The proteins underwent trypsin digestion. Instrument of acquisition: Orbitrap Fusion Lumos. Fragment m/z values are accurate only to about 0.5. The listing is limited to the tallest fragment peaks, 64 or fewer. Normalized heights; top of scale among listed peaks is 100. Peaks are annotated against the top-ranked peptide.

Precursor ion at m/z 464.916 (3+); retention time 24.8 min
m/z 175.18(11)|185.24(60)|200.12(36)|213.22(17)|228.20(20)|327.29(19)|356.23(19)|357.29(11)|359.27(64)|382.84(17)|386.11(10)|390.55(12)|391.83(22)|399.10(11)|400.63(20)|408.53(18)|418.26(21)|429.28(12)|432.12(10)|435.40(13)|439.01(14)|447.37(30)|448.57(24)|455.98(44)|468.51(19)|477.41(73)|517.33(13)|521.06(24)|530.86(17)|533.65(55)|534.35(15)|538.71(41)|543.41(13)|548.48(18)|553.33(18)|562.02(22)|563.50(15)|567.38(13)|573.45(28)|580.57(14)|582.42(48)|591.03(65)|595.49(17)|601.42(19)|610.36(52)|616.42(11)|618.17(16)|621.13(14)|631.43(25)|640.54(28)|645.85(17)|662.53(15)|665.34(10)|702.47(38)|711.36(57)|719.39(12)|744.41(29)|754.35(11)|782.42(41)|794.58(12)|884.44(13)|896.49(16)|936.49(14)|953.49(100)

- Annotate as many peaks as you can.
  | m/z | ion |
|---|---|
| 175.18 | y1 +R |
| 359.27 | y3 +PS |
| 553.33 | y4 +H(cam) |
| 610.36 | y5 +G |
| 711.36 | y6 +T |
| 782.42 | y7 +A |
| 391.83 | y7++ |
| 896.49 | y8 +N |
| 953.49 | y9 +G |
| 477.41 | y9++ |
| 533.65 | y10++ +L |
| 591.03 | y11++ +N |
| 640.54 | y12++ +V |
| 213.22 | b2 +LV |
| 327.29 | b3 +N |
| 936.49 | y9-NH3 |
| 185.24 | a2 |
| 356.23 | y6++ or y10+++ |

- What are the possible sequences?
  LVNLGNATGH(cam)PSR
Reliability: 0.90

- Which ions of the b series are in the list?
  b2 and b3.

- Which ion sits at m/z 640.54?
  The signal at m/z 640.54 is annotated y12++: the last 12 residues (VNLGNATGHPSR), charge 2+.

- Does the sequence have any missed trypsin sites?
  None.

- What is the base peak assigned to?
  m/z 953.49 is due to y9, that is, the last 9 residues (GNATGHPSR), charge 1+.